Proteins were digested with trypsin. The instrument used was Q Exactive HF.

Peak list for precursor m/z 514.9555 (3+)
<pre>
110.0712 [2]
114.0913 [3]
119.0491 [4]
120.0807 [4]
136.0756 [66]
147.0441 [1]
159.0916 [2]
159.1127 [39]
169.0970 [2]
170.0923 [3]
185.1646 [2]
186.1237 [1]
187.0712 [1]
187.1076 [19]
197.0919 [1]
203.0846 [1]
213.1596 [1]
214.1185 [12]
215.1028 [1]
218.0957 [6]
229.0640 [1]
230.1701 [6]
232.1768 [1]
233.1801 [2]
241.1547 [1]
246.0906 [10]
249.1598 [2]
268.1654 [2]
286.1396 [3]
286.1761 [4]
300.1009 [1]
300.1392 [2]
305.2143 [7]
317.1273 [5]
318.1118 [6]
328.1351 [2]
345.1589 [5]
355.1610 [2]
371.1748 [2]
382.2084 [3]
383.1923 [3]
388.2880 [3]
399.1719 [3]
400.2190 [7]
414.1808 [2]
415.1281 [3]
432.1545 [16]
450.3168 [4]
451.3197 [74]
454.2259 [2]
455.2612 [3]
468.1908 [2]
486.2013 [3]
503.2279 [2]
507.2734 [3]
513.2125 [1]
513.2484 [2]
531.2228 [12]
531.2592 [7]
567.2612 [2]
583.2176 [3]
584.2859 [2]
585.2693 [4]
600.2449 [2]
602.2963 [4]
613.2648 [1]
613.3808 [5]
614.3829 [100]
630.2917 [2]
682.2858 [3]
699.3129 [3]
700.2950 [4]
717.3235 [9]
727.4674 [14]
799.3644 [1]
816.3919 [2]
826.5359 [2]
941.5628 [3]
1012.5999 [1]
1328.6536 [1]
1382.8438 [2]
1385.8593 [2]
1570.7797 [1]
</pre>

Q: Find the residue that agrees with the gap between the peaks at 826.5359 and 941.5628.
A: A difference of 115.0269 is observed; it matches aspartate (D), residue mass 115.0269.

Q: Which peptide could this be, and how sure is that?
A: SVVNMADVIYK(tmtpro), probability 0.99

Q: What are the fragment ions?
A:
451.32  y1
614.38  y2
727.47  y3
826.54  y4
941.56  y5
1012.60  y6
187.11  b2
286.18  b3
400.22  b4
531.26  b5
602.30  b6
717.32  b7
816.39  b8
169.10  b2-H2O
268.17  b3-H2O
382.21  b4-H2O
383.19  b4-NH3
513.25  b5-H2O
584.29  b6-H2O
585.27  b6-NH3
699.31  b7-H2O
700.30  b7-NH3
799.36  b8-NH3
159.11  a2
185.16  internal VI-CO
186.12  internal VN-CO
187.07  internal AD
203.08  internal MA
213.16  internal VI
214.12  internal VN
215.10  internal DV
218.10  internal NM-CO
246.09  internal NM
286.14  internal ADV
317.13  internal NMA
318.11  internal MAD
345.16  internal VNM
432.15  internal NMAD
136.08  Imm-Y
305.21  intact tag

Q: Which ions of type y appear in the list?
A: y1, y2, y3, y4, y5 and y6.